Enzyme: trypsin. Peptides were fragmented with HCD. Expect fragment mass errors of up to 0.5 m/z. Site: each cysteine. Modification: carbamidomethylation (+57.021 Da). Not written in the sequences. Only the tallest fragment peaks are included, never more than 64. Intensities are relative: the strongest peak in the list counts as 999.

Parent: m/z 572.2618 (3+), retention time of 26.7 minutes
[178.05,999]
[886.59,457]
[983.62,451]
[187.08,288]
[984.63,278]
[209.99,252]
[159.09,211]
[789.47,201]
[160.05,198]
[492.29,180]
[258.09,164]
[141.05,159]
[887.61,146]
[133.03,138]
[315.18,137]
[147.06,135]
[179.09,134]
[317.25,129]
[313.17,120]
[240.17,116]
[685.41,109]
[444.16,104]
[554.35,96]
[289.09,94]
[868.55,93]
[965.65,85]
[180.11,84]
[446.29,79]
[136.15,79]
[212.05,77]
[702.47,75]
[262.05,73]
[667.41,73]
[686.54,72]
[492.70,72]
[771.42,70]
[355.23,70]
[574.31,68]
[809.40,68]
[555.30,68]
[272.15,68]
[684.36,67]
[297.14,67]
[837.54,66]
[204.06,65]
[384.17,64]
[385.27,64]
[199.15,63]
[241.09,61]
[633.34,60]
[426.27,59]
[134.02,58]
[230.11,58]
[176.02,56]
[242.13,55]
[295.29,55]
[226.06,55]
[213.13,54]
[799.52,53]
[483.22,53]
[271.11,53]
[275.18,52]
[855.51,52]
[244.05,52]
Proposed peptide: ADAGEQCPPSQQEGLK
Posterior probability: 0.99
Mods: only the fixed ones
Elemental formula: C69H111N21O28S
Theoretical neutral mass: 1713.7628 Da
Mass error: +0.4 ppm
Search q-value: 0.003
Measured neutral mass: 1713.764 Da
Termini: one end was not made by the enzyme
Ion assignments: 886.59 -> y8, 983.62 -> y9, 187.08 -> b2, 984.63 -> y9 isotope, 159.09 -> a2 or y3^2, 789.47 -> y7, 492.29 -> y9^2, 258.09 -> b3, 887.61 -> y8 isotope, 315.18 -> b4, 147.06 -> y1, 317.25 -> y3, 240.17 -> b3-H2O, 685.41 -> y6-NH3, 444.16 -> b5, 554.35 -> b6-H2O, 446.29 -> y4, 702.47 -> y6, 771.42 -> y7-H2O, 574.31 -> y5, 684.36 -> y6-H2O, 297.14 -> b4-H2O, 426.27 -> b5-H2O, 230.11 -> a3